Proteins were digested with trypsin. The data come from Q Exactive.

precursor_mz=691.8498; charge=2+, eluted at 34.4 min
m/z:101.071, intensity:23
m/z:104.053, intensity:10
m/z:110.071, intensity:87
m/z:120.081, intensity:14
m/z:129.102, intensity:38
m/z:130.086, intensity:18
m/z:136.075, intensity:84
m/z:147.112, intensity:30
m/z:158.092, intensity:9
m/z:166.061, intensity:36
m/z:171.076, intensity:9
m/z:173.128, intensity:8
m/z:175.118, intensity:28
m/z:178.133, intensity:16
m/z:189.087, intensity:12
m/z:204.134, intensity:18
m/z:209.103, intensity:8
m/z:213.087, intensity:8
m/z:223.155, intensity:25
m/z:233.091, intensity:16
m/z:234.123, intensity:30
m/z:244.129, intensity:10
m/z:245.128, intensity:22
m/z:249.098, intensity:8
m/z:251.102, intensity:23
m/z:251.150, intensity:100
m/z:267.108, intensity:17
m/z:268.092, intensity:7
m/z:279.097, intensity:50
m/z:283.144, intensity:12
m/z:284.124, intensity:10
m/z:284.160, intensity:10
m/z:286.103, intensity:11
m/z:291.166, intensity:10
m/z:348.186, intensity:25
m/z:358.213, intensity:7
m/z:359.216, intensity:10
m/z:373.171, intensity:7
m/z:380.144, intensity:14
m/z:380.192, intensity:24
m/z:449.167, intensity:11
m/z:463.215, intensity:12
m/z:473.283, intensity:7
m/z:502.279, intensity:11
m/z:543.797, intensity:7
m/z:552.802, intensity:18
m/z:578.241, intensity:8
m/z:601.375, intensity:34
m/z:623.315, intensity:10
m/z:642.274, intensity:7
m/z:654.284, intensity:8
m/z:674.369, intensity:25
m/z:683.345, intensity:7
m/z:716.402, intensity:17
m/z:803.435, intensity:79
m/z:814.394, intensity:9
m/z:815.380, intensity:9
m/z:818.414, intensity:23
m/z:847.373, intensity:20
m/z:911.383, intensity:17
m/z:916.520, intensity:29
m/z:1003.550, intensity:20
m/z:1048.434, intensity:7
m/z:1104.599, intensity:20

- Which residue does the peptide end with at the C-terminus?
  K, that is, lysine.

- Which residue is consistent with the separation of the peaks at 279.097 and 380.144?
  The residue matching the gap of 101.047 is threonine (T), residue mass 101.048.

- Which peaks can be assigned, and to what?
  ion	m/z
immonium Q	101.07
y(1)-H2O+	129.10
y(1)-NH3+	130.09
immonium Y	136.08
y(1)+	147.11
a(2)+	251.10
b(2)+	279.10
LSDG internal	373.17
b(3)+	380.14
b(4)-H2O+	449.17
y(9)++	502.28
y(10)-H2O++	543.80
y(10)++	552.80
y(5)+	601.38
y(6)+	716.40
y(7)+	803.44
y(8)+	916.52
y(9)+	1003.55
y(10)+	1104.60

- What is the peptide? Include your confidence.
  YDTSLSDGQLRK
Confidence: 0.99
Probably co-isolated: LHETAAMAAQHSM(+15.99)VDDGSGK (3+), giving y(2)+ 204.13, b(2)+ 251.15, y(3)+ 291.17, y(4)+ 348.19, b(3)+ 380.19, y(5)+ 463.22, y(6)+ 578.24, b(6)+ 623.32, y(10)+ 1048.43